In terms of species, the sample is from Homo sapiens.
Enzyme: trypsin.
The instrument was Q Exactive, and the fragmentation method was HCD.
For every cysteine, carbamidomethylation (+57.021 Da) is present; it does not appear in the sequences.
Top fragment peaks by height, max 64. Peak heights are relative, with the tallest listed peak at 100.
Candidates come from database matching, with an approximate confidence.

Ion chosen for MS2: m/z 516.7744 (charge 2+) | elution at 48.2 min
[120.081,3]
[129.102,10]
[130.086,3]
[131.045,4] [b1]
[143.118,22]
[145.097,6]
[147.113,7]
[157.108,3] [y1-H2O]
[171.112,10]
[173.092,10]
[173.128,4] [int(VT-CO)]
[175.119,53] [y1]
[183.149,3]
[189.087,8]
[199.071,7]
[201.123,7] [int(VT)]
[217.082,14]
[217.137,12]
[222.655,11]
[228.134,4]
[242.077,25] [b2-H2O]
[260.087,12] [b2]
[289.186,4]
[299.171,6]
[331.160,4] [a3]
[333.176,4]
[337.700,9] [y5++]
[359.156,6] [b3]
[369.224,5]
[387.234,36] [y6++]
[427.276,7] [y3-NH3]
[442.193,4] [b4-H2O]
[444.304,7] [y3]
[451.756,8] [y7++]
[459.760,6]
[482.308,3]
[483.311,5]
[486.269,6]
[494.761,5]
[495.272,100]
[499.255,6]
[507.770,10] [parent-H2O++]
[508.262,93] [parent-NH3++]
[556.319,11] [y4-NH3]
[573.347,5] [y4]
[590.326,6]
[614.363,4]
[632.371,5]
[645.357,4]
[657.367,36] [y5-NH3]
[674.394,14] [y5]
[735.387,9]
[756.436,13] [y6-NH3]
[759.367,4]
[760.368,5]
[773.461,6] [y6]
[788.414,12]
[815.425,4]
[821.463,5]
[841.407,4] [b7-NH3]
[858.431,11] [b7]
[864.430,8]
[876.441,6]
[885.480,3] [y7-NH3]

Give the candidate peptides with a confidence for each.
(carb)-SEVTELRR - fairly confident

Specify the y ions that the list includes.
y1, y3, y4, y5, y6 and y7.

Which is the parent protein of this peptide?
Keratin, type I cytoskeletal 16 (KRT16, P08779), residues 331 to 338.